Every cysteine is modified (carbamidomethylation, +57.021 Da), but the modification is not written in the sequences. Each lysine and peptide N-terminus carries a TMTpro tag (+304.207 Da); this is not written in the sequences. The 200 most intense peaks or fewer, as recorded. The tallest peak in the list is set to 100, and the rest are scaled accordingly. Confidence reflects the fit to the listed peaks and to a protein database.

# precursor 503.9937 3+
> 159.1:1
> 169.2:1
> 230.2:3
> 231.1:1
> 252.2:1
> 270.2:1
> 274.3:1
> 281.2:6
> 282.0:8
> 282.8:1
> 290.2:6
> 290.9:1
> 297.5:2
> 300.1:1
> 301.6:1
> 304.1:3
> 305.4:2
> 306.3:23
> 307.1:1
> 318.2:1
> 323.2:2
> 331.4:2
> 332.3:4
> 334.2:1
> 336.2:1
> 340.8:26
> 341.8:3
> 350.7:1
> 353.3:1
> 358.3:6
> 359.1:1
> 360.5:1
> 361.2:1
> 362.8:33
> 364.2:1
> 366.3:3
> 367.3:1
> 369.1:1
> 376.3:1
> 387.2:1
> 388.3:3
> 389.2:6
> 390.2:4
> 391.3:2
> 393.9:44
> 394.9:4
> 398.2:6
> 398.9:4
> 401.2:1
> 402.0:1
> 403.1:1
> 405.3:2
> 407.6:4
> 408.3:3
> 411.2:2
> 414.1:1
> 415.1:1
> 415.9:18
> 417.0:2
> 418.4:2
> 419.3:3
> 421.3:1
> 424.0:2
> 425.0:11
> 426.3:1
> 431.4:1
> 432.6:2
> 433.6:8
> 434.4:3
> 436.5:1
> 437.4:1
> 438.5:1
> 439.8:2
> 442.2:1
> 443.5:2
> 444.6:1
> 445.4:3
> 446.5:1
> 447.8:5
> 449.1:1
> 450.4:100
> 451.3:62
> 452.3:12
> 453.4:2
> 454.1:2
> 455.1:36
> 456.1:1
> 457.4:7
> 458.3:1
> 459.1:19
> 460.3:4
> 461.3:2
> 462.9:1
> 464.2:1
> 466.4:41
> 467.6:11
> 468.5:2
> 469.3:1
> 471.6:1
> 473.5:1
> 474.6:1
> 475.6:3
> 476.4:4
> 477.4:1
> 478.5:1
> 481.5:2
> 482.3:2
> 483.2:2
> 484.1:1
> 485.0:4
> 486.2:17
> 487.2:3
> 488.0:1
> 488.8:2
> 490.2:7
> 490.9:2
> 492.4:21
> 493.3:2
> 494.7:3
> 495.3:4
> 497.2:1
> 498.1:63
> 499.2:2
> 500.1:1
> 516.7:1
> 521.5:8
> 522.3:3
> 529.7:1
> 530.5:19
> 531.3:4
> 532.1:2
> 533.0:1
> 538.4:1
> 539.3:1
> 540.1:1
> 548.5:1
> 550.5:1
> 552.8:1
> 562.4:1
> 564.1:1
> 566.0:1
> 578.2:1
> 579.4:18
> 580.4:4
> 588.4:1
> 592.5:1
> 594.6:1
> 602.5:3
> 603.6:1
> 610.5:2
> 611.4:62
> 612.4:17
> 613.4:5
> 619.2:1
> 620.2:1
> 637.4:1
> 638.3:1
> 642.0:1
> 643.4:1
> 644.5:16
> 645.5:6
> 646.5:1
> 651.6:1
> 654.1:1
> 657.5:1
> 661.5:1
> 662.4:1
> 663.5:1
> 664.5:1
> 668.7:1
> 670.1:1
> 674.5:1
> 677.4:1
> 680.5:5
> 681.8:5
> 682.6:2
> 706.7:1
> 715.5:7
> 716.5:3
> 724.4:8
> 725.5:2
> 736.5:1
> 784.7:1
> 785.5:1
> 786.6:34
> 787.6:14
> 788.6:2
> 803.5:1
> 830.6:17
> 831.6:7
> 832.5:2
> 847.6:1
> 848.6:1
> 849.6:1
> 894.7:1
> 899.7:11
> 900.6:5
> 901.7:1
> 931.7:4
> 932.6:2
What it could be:
- LIALAICK	fairly confident
Mods: only the fixed ones; Chemical formula: C57[13C]14H126N12[15N]4O16S; Calculated monoisotopic mass: 1508.9610 Da; Precursor error: -1.1 ppm; Matched intensity: 45%; Protein match: THO complex subunit 2 (THOC2, Q8NI27); Taxon: Homo sapiens; Neutral mass: 1508.959 Da
Matched peaks:
b6²⁺: 450.4
precursor-H2O³⁺: 498.1
y2: 611.4
b5²⁺: 393.9
y5²⁺: 455.1
b5: 786.6
y3²⁺: 362.8
y2²⁺: 306.3
b7²⁺: 530.5
y2 M+1: 612.4
b5 M+1: 787.6
b6: 899.7
b7-H2O²⁺: 521.5
y3: 724.4
b4: 715.5
b6 M+1: 900.6
b4 M+1: 716.5
b3: 602.5
y3 M+1: 725.5
b1: 418.4
b3 M+1: 603.6

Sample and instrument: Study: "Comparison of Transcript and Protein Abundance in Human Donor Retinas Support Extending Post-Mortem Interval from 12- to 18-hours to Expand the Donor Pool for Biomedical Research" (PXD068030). Organism of origin: Homo sapiens. Sample details: material: retina (macular punch inferior to fovea); mixed in multiplex: post-mortem interval 12 h and 18 h, 7 donors; fraction: high pH fraction 40% acetonitrile. The enzyme used for digestion was trypsin. Fragment spectra were generated by CID and measured on Orbitrap Eclipse. Fragment m/z values are accurate only to about 0.5.